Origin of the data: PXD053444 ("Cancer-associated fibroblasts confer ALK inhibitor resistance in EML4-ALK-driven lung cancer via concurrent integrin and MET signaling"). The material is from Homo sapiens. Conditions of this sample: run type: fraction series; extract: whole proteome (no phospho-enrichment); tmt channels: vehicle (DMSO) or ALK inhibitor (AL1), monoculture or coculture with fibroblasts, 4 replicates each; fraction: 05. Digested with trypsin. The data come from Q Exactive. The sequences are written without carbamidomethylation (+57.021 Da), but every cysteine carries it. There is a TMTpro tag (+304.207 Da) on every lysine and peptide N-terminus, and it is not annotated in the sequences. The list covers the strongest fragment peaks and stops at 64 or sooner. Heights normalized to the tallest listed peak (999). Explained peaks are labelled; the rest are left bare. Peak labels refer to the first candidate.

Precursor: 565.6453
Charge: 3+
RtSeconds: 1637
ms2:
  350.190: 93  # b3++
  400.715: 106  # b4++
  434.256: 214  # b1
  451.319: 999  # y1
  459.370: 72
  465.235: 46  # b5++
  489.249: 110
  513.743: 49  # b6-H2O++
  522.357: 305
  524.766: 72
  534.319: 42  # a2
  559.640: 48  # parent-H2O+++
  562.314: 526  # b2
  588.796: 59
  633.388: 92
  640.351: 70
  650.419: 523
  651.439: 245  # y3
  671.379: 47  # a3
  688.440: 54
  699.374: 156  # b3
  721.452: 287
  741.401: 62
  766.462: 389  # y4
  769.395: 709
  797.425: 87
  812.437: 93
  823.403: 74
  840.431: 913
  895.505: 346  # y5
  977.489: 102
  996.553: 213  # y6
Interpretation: EQHTEDTVK
Confidence: 99%
Modified residues: only the fixed ones
Molecular formula: C60[13C]14H121N15[15N]4O25
Precursor mass error: +0.5 ppm
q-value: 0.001
Order not fixed by the main ion series: T7-V8